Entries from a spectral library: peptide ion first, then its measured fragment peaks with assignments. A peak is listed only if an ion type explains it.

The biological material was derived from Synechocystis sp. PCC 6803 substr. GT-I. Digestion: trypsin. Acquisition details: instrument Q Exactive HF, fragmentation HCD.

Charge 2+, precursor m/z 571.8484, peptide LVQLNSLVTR
84.045 | 14.7 immonium Q-NH3
86.097 | 59.9 immonium L/I
87.056 | 2.3 immonium N
101.071 | 37.4 immonium Q
175.119 | 11.8 y1
185.165 | 100.0 a2
201.124 | 5.1 int. SL
202.083 | 1.9 int. NS
213.160 | 39.2 b2
214.154 | 11.1 int. QL-CO
228.134 | 11.8 int. VQ
242.150 | 7.4 int. QL
259.141 | 1.9 y2-NH3
276.167 | 19.1 y2
315.166 | 2.3 int. LNS
336.195 | 2.1 y6-H2O++
341.218 | 34.1 b3
356.193 | 2.2 int. QLN
375.235 | 21.2 y3
454.303 | 1.9 b4
456.767 | 48.9 y8-H2O++
465.772 | 3.4 y8++
488.319 | 11.9 y4
575.352 | 25.3 y5
671.386 | 1.7 y6-H2O
672.365 | 3.5 y6-NH3
689.394 | 63.6 y6
785.449 | 3.3 y7-NH3
802.479 | 72.1 y7
912.527 | 4.5 y8-H2O
913.513 | 18.5 y8-NH3
930.537 | 84.6 y8
1029.604 | 4.8 y9
Confidence in the match: near certain, 99%

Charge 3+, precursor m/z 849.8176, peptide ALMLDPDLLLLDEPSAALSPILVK
185.092 | 14.5 int. PS
185.128 | 35.3 b2
199.181 | 8.1 int. LL-CO
211.144 | 6.0 int. PI
213.087 | 9.0 int. DP
217.137 | 5.3 int. LM-CO
227.175 | 12.3 int. LL
229.118 | 13.5 int. LD
238.118 | 13.0 int. PSA-H2O
245.077 | 18.0 int. DE
245.132 | 6.8 int. LM
246.181 | 10.9 y2
256.129 | 10.6 int. PSA
316.169 | 31.2 b3
324.228 | 8.8 int. PIL
326.171 | 21.2 int. LDP
327.165 | 16.2 int. PSAA
342.203 | 11.3 int. DLL
358.160 | 6.0 int. LDE
359.265 | 12.4 y3
360.158 | 17.6 int. MLD
411.261 | 13.1 int. LSPI
429.253 | 6.7 b4
439.255 | 19.8 int. PDLL
440.252 | 7.2 int. PSAAL
441.197 | 5.4 int. LDPD
471.245 | 6.0 int. LLDE
527.283 | 7.9 int. PSAALS
544.280 | 17.9 b5
548.343 | 57.3 y11++
552.340 | 19.5 int. PDLLL
569.402 | 49.0 y5
656.435 | 46.8 y6
665.422 | 7.6 int. PDLLLL
756.361 | 6.4 b7
769.519 | 46.2 y7
840.555 | 48.8 y8
869.442 | 27.5 b8
911.592 | 32.6 y9
982.528 | 47.3 b9
998.625 | 37.6 y10
1095.687 | 100.0 y11
1224.723 | 11.0 y12
1322.731 | 5.9 y13-NH3
1323.721 | 6.0 b12
1339.748 | 28.5 y13
1452.831 | 19.6 y14
1565.918 | 10.1 y15
Confidence in the match: near certain, 99%